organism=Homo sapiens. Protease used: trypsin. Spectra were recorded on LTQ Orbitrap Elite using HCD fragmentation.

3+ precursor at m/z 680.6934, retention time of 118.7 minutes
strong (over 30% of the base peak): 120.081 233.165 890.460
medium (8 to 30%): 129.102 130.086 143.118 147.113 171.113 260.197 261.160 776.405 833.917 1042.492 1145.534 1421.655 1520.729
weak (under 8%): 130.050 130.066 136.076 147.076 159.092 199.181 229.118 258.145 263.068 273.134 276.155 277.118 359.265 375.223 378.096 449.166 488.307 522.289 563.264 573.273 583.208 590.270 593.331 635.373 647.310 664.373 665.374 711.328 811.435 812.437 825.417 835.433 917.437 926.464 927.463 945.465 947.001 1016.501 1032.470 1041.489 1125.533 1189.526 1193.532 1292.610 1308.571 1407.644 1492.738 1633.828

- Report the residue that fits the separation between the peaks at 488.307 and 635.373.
  The interval measures 147.066 and matches phenylalanine (F), residue mass 147.068.

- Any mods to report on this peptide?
  The answer is no.

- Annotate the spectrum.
  120.081 -> imm. F, 129.102 -> y1-H2O, 130.086 -> y1-NH3, 147.113 -> y1, 229.118 -> LD internal, 233.165 -> a2, 260.197 -> y2, 261.160 -> b2, 277.118 -> EF internal, 359.265 -> y3, 488.307 -> y4, 635.373 -> y5, 776.405 -> y14++, 833.917 -> y15++, 890.460 -> y16++, 947.001 -> y17++

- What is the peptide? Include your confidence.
  FLLDGSSRLSEAEFEVLK
Assignment confidence: confident